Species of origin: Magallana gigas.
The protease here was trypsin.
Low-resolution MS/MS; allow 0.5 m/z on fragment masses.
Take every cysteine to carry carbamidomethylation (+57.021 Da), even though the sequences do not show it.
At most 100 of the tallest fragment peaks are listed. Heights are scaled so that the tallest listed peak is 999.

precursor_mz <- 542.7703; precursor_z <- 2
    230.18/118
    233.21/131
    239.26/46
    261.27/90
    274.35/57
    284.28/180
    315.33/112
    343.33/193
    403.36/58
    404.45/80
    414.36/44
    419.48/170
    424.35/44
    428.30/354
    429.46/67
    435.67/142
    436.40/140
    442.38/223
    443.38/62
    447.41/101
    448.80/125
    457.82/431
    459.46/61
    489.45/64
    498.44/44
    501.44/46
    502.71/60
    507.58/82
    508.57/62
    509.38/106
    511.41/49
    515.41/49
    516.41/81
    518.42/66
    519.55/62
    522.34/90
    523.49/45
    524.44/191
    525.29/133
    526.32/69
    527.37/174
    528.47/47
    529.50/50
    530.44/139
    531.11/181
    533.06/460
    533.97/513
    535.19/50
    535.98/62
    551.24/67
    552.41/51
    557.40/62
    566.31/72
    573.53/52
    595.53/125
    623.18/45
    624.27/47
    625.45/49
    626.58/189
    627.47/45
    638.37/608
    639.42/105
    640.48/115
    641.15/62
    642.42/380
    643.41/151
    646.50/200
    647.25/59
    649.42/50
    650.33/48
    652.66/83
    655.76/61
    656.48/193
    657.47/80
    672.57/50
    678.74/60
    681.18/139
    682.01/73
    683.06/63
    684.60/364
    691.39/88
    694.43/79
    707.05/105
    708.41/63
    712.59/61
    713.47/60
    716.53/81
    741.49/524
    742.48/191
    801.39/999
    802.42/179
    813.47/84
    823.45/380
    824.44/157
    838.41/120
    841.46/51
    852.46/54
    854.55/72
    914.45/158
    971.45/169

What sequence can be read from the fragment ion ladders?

The neutral mass is 1083.526 Da for the 2+ precursor at m/z 542.7703.

The y series is read from the C-terminus and starts from water plus a proton (19.018):
y? 436.40: +417.38 = a gap that this step does not resolve
y? 551.24: +114.84 = D
y? 638.37: +87.13 = S
y? 801.39: +163.02 = Y
y? 914.45: +113.06 = L/I
y? 971.45: +57.00 = G
From the last y ion to the whole peptide (MH+): 113.08 = L/I

Reading the b ions from the N-terminus, with a proton (1.007) as the start:
b? 284.28: +283.27 = a gap that fits P + W (order open)
b? 447.41: +163.13 = Y
b? 649.42: +202.01 = a gap that fits A + M, or D + S, or T + T (order open)
Last b -> MH+ - H2O (whole peptide): 417.10 = a gap that this step does not resolve

Sequence with mass gaps: LGLYSD<417.38>. Mass does not tell L from I, so L stands for either.

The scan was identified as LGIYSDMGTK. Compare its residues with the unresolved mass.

MGTK accounts for the 417.38 gap (calc. 417.205).
Peptide mass: 1083.527 Da (calculated).

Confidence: 99%
What each peak is: 801.39 [y7], 638.37 [y6], 533.97 [prec-H2O++], 457.82 [y8++], 284.28 [b3], 802.42 [y7 M+1], 971.45 [y9], 914.45 [y8], 436.40 [y4], 230.18 [y2-H2O], 639.42 [y6 M+1], 447.41 [b4], 516.41 [b5-H2O], 551.24 [y5], 649.42 [b6]